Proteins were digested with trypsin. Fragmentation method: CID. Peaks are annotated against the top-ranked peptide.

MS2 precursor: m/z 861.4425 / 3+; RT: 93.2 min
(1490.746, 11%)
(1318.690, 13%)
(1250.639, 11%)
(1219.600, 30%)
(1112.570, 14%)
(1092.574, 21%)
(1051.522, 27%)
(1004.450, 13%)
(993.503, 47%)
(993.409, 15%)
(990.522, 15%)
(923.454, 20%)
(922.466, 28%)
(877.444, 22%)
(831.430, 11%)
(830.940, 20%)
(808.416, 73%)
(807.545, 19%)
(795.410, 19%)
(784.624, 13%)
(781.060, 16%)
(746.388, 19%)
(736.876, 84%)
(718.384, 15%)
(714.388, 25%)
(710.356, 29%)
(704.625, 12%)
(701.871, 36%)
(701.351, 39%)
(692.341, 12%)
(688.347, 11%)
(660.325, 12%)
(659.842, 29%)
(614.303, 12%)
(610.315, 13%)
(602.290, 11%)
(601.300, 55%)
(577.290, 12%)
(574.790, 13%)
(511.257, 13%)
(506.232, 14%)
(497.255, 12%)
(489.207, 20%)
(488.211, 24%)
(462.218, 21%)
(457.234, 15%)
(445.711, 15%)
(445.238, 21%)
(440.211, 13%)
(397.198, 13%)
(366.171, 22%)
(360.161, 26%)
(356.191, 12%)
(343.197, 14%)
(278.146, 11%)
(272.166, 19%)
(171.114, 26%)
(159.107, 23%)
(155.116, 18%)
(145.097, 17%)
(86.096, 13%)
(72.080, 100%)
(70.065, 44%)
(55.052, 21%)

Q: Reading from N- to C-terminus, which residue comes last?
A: It is lysine (K).

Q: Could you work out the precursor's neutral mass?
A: Neutral mass: 2581.306 Da; formula: (m/z − 1.00728) × 3.

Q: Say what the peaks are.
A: y4 = 511.26; y5 = 610.32; y6^2+ = 356.19; y7 = 808.42; y8 = 922.47; y9 = 993.50; y9^2+ = 497.26; y10 = 1092.57; b3 = 360.16; b5 = 488.21; b6 = 601.30; b7 = 714.39; b10 = 1051.52; b11^2+ = 574.79; b12 = 1219.60; b13 = 1318.69; b13^2+ = 659.84; b14^2+ = 710.36; b15 = 1490.75; b16^2+ = 795.41; b17^2+ = 830.94; b14-H2O^2+ = 701.35; b15-H2O^2+ = 736.88; internal GI = 171.11; internal TAGI = 343.20; P immonium = 70.07; V immonium = 72.08; L/I immonium = 86.10

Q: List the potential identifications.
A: [Gln->pyro-Glu]-QFTAGILEHAPAVTAVANPTVNSYK (very high)